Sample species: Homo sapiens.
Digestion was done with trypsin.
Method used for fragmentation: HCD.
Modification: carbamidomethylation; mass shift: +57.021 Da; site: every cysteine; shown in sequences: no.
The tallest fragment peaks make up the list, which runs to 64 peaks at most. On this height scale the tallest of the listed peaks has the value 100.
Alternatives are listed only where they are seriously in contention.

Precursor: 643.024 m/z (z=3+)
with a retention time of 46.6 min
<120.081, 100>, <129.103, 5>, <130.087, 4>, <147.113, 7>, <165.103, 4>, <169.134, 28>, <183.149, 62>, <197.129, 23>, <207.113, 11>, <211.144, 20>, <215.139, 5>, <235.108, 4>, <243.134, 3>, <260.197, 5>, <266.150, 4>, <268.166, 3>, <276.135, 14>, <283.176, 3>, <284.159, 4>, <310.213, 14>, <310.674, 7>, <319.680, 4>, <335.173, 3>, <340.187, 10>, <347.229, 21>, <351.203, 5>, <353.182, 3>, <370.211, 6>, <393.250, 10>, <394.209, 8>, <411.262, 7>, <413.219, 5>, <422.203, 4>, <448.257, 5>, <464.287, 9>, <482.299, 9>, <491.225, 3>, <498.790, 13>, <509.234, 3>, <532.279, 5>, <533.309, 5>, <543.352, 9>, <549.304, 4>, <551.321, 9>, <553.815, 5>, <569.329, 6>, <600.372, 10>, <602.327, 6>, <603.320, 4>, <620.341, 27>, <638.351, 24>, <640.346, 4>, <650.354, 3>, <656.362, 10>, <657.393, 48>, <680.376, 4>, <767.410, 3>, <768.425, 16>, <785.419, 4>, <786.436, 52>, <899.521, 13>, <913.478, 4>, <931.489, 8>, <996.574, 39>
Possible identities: {"PVLTASSFQPIEGGPVSLK": 0.99}
Chemical formula: C88H143N21O27
Theoretical neutral mass: 1926.0462 Da
Bond coverage: 15 of 18
Protein match: Fc receptor-like protein 2 (FCRL2, Q96LA5)
Residues: 109-127
Taxon: Homo sapiens
Neutral mass: 1926.050 Da
Order not shown by the fragments: P1-V2, F8-Q9, P15-V16
Fragment ions: 147.113 is y1; 260.197 is y2; 347.229 is y3; 543.352 is y5; 600.372 is y6; 657.393 is y7; 786.436 is y8; 899.521 is y9; 996.574 is y10; 498.790 is y10^2; 197.129 is b2; 310.213 is b3; 411.262 is b4; 482.299 is b5; 569.329 is b6; 656.362 is b7; 931.489 is b9; 129.103 is y1-H2O; 130.087 is y1-NH3; 215.139 is y4-NH3^2; 768.425 is y8-H2O; 553.815 is y11-H2O^2; 393.250 is b4-H2O; 464.287 is b5-H2O; 551.321 is b6-H2O; 638.351 is b7-H2O; 785.419 is b8-H2O; 913.478 is b9-H2O; 169.134 is a2; 183.149 is internal-PI-CO; 207.113 is internal-SF-CO; 211.144 is internal-PI; 235.108 is internal-SF; 243.134 is internal-IE; 266.150 is internal-PVS-H2O; 276.135 is internal-FQ; 284.159 is internal-PVS; 340.187 is internal-PIE; 120.081 is immonium F